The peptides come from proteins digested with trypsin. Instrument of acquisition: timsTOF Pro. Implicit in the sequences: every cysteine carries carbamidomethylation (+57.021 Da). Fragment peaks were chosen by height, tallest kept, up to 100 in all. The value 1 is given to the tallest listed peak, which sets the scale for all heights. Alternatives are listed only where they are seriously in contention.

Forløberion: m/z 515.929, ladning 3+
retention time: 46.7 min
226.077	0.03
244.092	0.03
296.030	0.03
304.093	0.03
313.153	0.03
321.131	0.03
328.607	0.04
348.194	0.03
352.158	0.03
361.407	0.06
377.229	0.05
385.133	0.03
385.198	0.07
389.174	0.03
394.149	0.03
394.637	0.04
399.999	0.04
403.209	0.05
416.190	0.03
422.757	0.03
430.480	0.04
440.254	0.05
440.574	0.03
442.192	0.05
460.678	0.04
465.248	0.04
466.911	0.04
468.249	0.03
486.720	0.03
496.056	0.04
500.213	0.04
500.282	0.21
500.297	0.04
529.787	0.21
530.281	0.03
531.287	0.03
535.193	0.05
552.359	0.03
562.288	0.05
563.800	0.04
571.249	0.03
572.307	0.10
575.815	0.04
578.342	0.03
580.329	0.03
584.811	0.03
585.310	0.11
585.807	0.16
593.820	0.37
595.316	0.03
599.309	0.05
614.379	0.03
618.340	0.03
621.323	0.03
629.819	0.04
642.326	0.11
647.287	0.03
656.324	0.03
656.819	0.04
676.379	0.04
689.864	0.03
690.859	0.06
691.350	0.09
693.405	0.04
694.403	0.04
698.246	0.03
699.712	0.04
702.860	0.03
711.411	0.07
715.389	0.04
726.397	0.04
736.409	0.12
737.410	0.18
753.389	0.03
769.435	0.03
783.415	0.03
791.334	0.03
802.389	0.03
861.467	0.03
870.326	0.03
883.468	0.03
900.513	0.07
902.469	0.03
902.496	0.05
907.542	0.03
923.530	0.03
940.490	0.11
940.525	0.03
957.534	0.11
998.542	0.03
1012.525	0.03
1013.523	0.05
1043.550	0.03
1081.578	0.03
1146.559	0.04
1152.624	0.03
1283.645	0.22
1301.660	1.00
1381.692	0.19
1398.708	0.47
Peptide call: FPDQTGFPRPIDR (almost certain)
PTMs: none | Molecular formula: C70H104N20O20 | Theoretical neutral mass: 1544.7736 Da | Intensity explained: 56% | Backbone bonds with an ion: 8 of 12 | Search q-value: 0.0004 | Neutral mass: 1544.765 Da | Order taken from the database: P8-R9, P10-R13
Ion assignments:
500.282: y4
377.229: y6++
900.513: y7
957.534: y8
529.787: y9++
593.820: y10++
1301.660: y11
1398.708: y12
466.911: y12+++
736.409: y6-NH3
883.468: y7-NH3
940.490: y8-NH3
584.811: y10-H2O++
585.310: y10-NH3++
1283.645: y11-H2O
642.326: y11-H2O++
1381.692: y12-NH3
690.859: y12-H2O++
691.350: y12-NH3++
571.249: b5-H2O
244.092: int DQ
442.192: int PDQT
585.807: y10-NH3++ isotope